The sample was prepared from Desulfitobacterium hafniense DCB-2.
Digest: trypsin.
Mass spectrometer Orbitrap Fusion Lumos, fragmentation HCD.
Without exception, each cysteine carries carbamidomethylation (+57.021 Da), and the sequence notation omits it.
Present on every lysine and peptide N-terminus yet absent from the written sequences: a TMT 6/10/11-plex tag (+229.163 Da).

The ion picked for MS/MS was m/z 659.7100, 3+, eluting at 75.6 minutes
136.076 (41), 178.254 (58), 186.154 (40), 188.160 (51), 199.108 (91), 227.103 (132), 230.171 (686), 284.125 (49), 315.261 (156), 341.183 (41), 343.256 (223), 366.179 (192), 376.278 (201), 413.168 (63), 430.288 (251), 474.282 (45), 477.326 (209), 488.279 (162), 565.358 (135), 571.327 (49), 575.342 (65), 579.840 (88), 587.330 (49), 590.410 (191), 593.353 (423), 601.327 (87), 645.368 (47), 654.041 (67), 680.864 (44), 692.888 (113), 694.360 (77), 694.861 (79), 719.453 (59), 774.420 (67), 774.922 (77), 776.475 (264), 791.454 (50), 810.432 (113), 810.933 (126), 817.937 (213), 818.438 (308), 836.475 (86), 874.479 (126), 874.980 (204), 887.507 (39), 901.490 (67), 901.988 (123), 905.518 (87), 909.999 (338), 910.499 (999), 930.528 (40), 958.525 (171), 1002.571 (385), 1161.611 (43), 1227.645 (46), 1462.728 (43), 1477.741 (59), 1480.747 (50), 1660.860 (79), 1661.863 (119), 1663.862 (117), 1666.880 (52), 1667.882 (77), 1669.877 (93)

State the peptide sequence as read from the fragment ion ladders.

Converting the precursor at m/z 659.7100 (3+) to neutral mass gives 1976.108 Da.

Series: y; read from: C-terminus; start: water plus a proton (19.018):
y1 376.278: +357.260 = K(+229.16)
y2 477.326: +101.048 = T
y3 590.410: +113.084 = L/I
y4 719.453: +129.043 = E
y5 776.475: +57.022 = G
y6 905.518: +129.043 = E
y7 1002.571: +97.053 = P
End of the y ladder to MH+: 974.54 = a gap of unknown composition

b series, read from the N-terminus, beginning at a proton (1.007):
b1 343.256: +342.249 = L/I with the terminal +229.16
b2 430.288: +87.032 = S
b3 593.353: +163.065 = Y

Across the two ladders, b 593.353 to the complement of y 1002.571: 382.20 = a gap of unknown composition

Putting the steps together: LSY[gap 382.20]PEGELTK. This is not a full sequence. Read L as L or I.

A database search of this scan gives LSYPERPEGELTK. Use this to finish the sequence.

PER weighs 382.196, for the gap of 382.20.
The peptide's calculated mass is 1976.098 Da.

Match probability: 99%
Fragment assignments: 136.076 immonium Y, 199.108 internal-PE-CO, 227.103 internal-PE, 230.171 cleaved tag, 284.125 internal-PEG, 315.261 a1, 343.256 b1, 376.278 y1, 413.168 internal-PEGE, 430.288 b2, 477.326 y2, 488.279 b6++, 565.358 a3, 571.327 y8-NH3++, 575.342 b3-H2O, 579.840 y8++, 590.410 y3, 593.353 b3, 601.327 b8++, 692.888 y10++, 694.360 b10++, 694.861 b10++ iso1, 719.453 y4, 774.420 y11++, 774.922 y11++ iso1, 776.475 y5, 817.937 y12++, 818.438 y12++ iso1, 887.507 y6-H2O, 905.518 y6, 958.525 b6-NH3, 1002.571 y7